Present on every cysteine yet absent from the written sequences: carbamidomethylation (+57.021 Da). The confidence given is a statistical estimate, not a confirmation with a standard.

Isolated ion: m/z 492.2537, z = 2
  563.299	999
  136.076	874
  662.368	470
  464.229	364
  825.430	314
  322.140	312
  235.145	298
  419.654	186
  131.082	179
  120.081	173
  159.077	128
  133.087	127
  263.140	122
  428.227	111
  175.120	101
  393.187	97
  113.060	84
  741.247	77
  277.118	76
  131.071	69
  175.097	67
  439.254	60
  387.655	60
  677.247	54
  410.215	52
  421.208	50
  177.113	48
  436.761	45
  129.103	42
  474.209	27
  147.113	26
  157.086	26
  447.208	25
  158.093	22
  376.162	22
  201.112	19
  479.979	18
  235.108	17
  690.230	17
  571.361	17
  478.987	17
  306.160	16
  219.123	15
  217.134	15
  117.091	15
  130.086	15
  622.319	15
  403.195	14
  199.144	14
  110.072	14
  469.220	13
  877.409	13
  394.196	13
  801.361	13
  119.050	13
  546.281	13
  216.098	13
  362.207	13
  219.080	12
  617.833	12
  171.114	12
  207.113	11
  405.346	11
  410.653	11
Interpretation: SAYVVASMR, secure
Monoisotopic mass: 982.4906 Da | Precursor error: +2.3 ppm | From protein: Phosphoenolpyruvate carboxykinase [GTP], mitochondrial (PCK2, Q16822) | Residues: 181-189 | Organism: Homo sapiens | Precursor neutral mass: 982.493 Da
Interpreted peaks: y1 (175.120) | y2 (306.160) | y4 (464.229) | y5 (563.299) | y6 (662.368) | y7 (825.430) | b2 (159.077) | b3 (322.140) | b4 (421.208) | y1-NH3 (158.093) | y3-NH3 (376.162) | y4-NH3 (447.208) | b4-H2O (403.195) | a2 (131.082) | internal VA (171.114) | internal VV (199.144) | internal AY-CO (207.113) | internal SM (219.080) | internal AY (235.108) | internal YV-CO (235.145) | internal YV (263.140) | internal YVV (362.207) | immonium Y (136.076)

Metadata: The sample material stems from Homo sapiens. Fragmentation was done with HCD.